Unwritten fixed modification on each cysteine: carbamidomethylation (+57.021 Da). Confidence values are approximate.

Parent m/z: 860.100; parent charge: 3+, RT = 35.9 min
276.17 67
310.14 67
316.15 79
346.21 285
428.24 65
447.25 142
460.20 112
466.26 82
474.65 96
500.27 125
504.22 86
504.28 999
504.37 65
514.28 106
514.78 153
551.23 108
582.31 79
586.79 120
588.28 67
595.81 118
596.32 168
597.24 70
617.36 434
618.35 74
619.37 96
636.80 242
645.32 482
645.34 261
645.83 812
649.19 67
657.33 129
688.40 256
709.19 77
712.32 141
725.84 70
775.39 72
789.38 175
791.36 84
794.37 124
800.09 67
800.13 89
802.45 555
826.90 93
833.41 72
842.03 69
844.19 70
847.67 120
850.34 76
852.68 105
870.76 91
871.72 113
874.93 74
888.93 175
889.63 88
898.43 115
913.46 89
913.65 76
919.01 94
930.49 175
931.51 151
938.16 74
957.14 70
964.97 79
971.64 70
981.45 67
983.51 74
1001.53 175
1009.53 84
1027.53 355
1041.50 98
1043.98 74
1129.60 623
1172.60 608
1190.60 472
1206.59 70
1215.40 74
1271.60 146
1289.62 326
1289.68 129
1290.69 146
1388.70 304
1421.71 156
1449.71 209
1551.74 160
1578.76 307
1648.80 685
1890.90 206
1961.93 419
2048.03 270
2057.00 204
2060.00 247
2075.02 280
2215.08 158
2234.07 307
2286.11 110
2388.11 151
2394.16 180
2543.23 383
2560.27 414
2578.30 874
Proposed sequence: IASVKPSDAGTYVCQAQNALGTAQK
Reliability: very strong, 99%
PTMs: only the fixed ones | Cleavages seen: 14 of 24 | Protein match: Basement membrane-specific heparan sulfate proteoglycan core protein (Hspg2, Q05793) | Measured neutral mass: 2577.278 Da | Order not shown by the fragments: I1-A2, S3-G10, A23-K25
Fragment ions:
mz,ion
346.21,y3
447.25,y4
504.28,y5
514.28,b11++
551.23,internal YVCQ
595.81,b12++
617.36,y6
636.80,y12-NH3++
645.32,y12++
645.34,b13++
688.40,y7
789.38,b15++
802.45,y8
826.90,y15++
888.93,b17++
913.46,y9-NH3
930.49,y9
983.51,y10-H2O
1001.53,y10
1009.53,b11-H2O
1027.53,b11
1129.60,y11
1172.60,b12-H2O
1190.60,b12
1271.60,y12-H2O
1289.62,y12
1289.68,b13
1290.69,b13 13C
1388.70,y13
1421.71,a14
1449.71,b14
1551.74,y14
1648.80,b16
1890.90,b18
1961.93,b19
2057.00,b20-H2O
2075.02,b20
2215.08,b22-H2O
2286.11,b23-H2O
2394.16,y23
2578.30,p

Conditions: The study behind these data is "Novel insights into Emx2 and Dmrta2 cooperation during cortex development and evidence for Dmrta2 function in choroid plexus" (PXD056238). Sample from Mus musculus. Mouse embryonic cortex was used for RIME (endogenous immunoprecipitation and mass spectrometry) to identify interaction partners of the transcription factor Emx2. The design likely compares wild-type samples against control immunoprecipitation. The proteins had been digested by trypsin. The mass spectrometer was timsTOF Pro.